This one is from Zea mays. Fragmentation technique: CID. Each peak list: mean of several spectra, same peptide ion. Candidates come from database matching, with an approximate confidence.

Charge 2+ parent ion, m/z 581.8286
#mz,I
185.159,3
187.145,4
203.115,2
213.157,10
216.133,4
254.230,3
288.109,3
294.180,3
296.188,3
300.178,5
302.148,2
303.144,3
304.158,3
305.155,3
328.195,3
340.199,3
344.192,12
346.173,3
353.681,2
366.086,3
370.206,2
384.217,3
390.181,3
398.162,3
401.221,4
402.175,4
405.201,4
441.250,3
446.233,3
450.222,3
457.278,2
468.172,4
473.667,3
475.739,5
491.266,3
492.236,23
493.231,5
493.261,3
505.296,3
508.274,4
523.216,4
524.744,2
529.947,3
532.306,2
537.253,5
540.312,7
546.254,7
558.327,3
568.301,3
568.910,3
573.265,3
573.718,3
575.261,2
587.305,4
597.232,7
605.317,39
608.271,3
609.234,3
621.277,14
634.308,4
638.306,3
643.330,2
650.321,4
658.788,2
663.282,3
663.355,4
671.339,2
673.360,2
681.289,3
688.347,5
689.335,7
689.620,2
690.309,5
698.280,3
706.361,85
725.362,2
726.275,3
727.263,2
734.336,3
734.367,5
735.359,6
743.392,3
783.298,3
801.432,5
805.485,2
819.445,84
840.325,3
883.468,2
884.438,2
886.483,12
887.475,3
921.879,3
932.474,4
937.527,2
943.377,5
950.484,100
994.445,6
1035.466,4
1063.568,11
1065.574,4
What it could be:
1. VLMLTLSTER (near certain)
Modifications: none
Intensity explained: 62%
Bonds covered: 8 of 9
Stretches of unproven order: E9-R10
Peak identities:
- y8, 950.484
- y6, 706.361
- y7, 819.445
- y5, 605.317
- y4, 492.236
- b3, 344.192
- y9, 1063.568
- b2, 213.157
- y6-NH3, 689.335
- b5-H2O, 540.312
- y7-H2O, 801.432
- y4 iso1, 493.231
- y8^2, 475.739
- y6-H2O, 688.347
- y3, 405.201
- y5-H2O, 587.305
- y8-H2O, 932.474
- y7-H2O^2, 401.221
- a2, 185.159
- b5, 558.327
- int(MLT), 346.173
- y2, 304.158
- y6^2, 353.681
- b4, 457.278